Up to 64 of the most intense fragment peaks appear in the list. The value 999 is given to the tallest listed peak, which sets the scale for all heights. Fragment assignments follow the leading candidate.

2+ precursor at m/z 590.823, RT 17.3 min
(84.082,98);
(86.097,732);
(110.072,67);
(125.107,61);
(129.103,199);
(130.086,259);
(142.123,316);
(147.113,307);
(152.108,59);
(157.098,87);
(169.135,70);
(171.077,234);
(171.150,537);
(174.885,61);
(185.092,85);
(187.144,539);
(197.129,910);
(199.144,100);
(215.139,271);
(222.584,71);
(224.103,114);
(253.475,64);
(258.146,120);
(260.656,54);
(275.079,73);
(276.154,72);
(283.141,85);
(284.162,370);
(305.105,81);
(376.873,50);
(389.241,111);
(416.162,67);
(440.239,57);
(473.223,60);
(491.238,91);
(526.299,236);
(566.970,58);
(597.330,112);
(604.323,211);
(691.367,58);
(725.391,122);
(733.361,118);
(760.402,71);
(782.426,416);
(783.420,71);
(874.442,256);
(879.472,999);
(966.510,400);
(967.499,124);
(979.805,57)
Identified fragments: 84.082 (imm. K-NH3), 86.097 (imm. L/I), 110.072 (imm. H), 129.103 (y1-H2O), 130.086 (y1-NH3), 147.113 (y1), 157.098 (internal-SP-CO), 185.092 (internal-SP), 187.144 (a2), 197.129 (b2-H2O), 215.139 (b2), 258.146 (y2-H2O), 276.154 (y2), 283.141 (internal-PGQ), 284.162 (b3-H2O), 389.241 (y3), 440.239 (y8++), 491.238 (internal-PGQAH), 526.299 (y4), 597.330 (y5), 604.323 (internal-PGQAHL), 725.391 (y6), 782.426 (y7), 879.472 (y8), 966.510 (y9)
Best candidate: LTSPGQAHLEK (99%)
Mods: none; Formula: C51H85N15O17; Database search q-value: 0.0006; Source protein: Nucleoside diphosphate kinase (SMACR_04392, A0A8S8ZKY4); Position in protein: 166-176; Organism: Sordaria macrospora; Measured neutral mass: 1179.631 Da; Stretches of unproven order: L1-T2

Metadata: Species of origin: Sordaria macrospora. Mycelium (liquid SWG, 4 days) or ascospores (solid SWG, 9-12 days) ground in liquid nitrogen, lysed; 12% SDS-PAGE lanes cut into 6 slices, in-gel digestion, C18 STAGE tips; nanoLC C18 on Q Exactive HF, data-dependent top-10 HCD. Sample details: genotype: wild type; medium: SWG medium. Protease used: trypsin. Note that the data were acquired on Q Exactive HF with HCD fragmentation.